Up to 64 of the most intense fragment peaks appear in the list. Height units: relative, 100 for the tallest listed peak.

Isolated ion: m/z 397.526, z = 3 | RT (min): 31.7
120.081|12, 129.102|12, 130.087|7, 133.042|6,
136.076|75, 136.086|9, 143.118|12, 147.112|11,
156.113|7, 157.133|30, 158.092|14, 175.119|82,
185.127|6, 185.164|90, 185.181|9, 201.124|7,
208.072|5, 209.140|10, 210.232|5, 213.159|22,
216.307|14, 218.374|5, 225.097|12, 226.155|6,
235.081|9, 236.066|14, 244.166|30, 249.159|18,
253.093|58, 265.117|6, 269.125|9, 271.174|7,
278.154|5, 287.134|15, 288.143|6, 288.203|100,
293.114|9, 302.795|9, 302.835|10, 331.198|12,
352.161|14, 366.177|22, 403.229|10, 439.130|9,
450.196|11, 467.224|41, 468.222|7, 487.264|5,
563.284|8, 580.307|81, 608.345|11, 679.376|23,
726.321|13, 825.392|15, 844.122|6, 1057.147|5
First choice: LDHVC(+57.02)YDIR - 99%
PTMs: carbamidomethylation on C5
Explained intensity: 35%
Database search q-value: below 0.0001
From protein: Glutamate-pyruvate aminotransferase AlaA (PMI1765, B4EZD3)
Order not shown by the fragments: L1-H3, C5-Y6
Peak annotations: 133.04 is imm(C(cam)), 136.08 is imm(Y), 158.09 is y1-NH3, 175.12 is y1, 201.12 is a2, 271.17 is y2-NH3, 288.20 is y2, 352.16 is int DHV, 366.18 is b3, 403.23 is y3, 439.13 is int C(+57.02)YD, 726.32 is y5, 825.39 is y6

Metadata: The study covers Candida albicans and Proteus mirabilis HI4320. The study asks why coinfection of enterocytes with Candida albicans and Proteus mirabilis causes more host cell damage than either microbe alone. For proteomics, P. mirabilis was grown in plain cell culture medium (KBM) or in Candida-conditioned KBM (CCM) for 5 h. Bacterial pellets (proteome) and supernatants (secretome) were analysed to compare hemolysin HpmA abundance. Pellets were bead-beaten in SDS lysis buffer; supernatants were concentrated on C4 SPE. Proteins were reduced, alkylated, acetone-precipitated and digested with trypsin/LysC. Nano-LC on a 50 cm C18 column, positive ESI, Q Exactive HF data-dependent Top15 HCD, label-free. Experimental condition: strain: HI4320; medium: KBM cell culture medium; treatment: none (unconditioned medium); time: 5 h. Proteins were subjected to digestion with trypsin. Spectrometer: Q Exactive HF.